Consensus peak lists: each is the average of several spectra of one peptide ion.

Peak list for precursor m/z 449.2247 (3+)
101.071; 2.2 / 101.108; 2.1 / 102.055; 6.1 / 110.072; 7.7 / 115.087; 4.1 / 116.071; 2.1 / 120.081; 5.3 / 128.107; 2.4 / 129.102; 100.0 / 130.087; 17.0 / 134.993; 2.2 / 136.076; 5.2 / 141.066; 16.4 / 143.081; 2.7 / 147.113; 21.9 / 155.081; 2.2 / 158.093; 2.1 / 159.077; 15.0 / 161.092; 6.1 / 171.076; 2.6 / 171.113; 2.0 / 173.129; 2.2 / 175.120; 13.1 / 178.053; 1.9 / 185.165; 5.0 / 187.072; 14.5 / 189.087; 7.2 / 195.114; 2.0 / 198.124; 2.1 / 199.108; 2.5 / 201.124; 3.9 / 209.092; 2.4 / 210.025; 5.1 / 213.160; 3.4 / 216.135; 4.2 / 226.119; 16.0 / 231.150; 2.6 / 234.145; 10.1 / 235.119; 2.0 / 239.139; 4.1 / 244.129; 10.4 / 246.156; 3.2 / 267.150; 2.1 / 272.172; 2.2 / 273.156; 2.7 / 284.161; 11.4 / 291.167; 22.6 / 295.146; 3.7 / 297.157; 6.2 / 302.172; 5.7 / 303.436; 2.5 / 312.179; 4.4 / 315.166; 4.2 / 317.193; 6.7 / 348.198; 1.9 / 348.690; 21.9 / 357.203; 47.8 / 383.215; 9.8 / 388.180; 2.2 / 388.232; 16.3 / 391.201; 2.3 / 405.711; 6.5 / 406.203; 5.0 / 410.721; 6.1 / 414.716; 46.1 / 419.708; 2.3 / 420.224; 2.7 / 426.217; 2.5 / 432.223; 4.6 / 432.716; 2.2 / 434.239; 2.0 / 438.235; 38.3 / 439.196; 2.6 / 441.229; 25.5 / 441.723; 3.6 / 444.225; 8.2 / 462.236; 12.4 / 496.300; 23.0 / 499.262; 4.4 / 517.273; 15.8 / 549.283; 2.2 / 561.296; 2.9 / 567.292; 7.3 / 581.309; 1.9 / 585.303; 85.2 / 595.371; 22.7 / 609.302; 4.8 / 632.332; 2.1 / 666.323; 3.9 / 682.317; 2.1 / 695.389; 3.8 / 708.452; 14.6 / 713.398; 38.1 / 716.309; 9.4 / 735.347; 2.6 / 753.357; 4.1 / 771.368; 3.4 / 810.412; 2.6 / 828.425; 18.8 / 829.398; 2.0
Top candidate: VKEEDDIEAAAR [90%]
Modified residues: none; Theoretical neutral mass: 1344.6521 Da; Matched intensity: 9%; Backbone bonds with an ion: 6 of 11; Residues the ladder does not order: V1-D6
Fragment matches: 101.11 = immonium K, 102.06 = immonium E, 158.09 = y1-NH3, 175.12 = y1, 235.12 = b4-NH3^2, 246.16 = y2, 317.19 = y3, 388.23 = y4, 499.26 = y5-H2O, 517.27 = y5, 716.31 = b6, 829.40 = b7

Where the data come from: The specimen is from Escherichia coli. The method of fragmentation was HCD.